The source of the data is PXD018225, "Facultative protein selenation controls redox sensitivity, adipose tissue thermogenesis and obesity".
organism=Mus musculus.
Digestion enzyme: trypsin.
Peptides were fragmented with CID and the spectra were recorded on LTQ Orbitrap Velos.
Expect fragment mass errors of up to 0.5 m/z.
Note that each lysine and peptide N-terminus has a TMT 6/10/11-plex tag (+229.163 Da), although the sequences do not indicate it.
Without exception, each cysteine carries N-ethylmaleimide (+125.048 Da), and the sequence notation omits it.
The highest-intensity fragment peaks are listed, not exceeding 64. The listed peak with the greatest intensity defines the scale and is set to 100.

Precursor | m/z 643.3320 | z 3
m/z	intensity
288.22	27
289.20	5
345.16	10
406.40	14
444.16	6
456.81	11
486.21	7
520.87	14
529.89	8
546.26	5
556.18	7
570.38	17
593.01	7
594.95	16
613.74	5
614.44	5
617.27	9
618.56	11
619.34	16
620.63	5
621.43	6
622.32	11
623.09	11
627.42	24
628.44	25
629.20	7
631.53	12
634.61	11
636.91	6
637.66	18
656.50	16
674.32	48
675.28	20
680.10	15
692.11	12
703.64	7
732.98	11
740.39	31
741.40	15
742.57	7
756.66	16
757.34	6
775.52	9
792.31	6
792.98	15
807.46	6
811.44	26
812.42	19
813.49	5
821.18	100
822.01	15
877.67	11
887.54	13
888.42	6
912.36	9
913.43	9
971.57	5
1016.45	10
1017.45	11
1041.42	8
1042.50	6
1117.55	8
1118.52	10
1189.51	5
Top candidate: DPNALFETHGAEEIR (0.99)
Theoretical neutral mass: 1926.9638 Da
Precursor error: +5.4 ppm
Matched intensity: 59%
Backbone bonds with an ion: 13 of 14
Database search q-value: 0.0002
Assigned peaks:
- b13^2, 821.18
- y6, 674.32
- b5, 740.39
- y2, 288.22
- y7, 811.44
- b4, 627.42
- y6 13C, 675.28
- precursor-H2O^3, 637.66
- b10^2, 656.50
- b12^2, 756.66
- y10^2, 594.95
- b5 13C, 741.40
- y7^2, 406.40
- b6, 887.54
- b11^2, 692.11
- b14^2, 877.67
- y8^2, 456.81
- b7, 1016.45
- b1, 345.16
- y8, 912.36
- y5, 617.27
- b8, 1117.55
- y9, 1041.42
- b3, 556.18
- y14^2, 792.31
- b6 13C, 888.42
- y9 13C, 1042.50
- y4, 546.26